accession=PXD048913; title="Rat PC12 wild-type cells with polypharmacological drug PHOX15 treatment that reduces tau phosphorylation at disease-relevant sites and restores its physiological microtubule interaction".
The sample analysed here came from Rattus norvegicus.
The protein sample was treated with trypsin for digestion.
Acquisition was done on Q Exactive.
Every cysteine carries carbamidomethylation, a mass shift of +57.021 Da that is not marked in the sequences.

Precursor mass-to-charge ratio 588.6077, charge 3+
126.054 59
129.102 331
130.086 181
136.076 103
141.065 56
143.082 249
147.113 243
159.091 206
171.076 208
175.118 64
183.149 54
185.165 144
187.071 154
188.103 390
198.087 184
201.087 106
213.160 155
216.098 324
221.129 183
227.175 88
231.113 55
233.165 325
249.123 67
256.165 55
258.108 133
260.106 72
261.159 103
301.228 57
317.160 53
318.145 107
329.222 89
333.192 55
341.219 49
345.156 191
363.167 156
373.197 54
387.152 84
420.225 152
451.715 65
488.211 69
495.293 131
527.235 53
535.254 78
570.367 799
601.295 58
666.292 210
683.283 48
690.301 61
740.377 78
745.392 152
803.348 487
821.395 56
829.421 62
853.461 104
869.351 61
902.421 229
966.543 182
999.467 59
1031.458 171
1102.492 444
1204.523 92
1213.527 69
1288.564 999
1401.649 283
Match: NTFLGEAEVHMDSWK (very strong)
Chemical formula: C78H114N20O25S; Error: +1.6 ppm; Matched intensity: 64%; Bonds covered: 12 of 14; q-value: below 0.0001; Protein's organism: Rattus norvegicus; Measured neutral mass: 1762.801 Da; Order not fixed by the main ion series: N1-T2, G5-E6
Fragment annotation:
129.10,y1-H2O
130.09,y1-NH3
147.11,y1
159.09,Imm-W
187.07,GE internal
188.10,a2
198.09,b2-H2O
201.09,EA internal
216.10,b2
221.13,TF-CO internal
231.11,TF-H2O internal
233.17,FL-CO internal
249.12,TF internal
258.11,GEA internal
261.16,FL internal
333.19,y2
345.16,b3-H2O
363.17,b3
387.15,GEAE internal
420.23,y3
451.72,y7²⁺
535.25,y4
666.29,y5
803.35,y6
902.42,y7
1031.46,y8
1102.49,y9
1213.53,y10-H2O
1288.56,y11
1401.65,y12